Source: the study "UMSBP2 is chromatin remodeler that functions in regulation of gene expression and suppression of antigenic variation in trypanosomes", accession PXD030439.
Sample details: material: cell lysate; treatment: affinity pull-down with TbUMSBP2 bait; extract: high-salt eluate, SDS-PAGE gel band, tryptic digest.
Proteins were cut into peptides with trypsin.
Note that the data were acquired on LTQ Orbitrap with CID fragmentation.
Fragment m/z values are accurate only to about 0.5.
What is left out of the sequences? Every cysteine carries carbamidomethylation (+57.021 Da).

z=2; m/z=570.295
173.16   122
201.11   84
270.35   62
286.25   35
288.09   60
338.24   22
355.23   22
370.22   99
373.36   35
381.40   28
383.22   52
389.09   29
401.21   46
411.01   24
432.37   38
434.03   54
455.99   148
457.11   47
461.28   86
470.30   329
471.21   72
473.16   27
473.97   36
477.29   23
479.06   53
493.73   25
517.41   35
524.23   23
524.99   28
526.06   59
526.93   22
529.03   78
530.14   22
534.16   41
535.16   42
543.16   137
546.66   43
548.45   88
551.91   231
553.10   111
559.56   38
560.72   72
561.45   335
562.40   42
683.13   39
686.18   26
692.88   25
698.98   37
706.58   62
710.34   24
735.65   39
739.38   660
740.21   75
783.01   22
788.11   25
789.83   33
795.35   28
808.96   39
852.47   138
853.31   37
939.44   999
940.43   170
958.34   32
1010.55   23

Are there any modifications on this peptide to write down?
No.

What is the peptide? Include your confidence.
SISICPTYAK (confident)

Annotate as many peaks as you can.
739.38 = y6, 370.22 = y6^2, 852.47 = y7, 939.44 = y8, 470.30 = y8^2, 201.11 = b2, 288.09 = b3, 401.21 = b4, 461.28 = y8-18^2, 383.22 = b4-18, 543.16 = b5-18, 173.16 = a2, 561.45 = p-18^2, 740.21 = y6+i, 853.31 = y7+i, 940.43 = y8+i

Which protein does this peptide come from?
STI1 domain-containing protein (Tb06.4F7.320, Q585Z8), residues 198 to 207.

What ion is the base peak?
You are looking at y8 at m/z 939.44, which corresponds to the last 8 residues (SICPTYAK), charge 1+.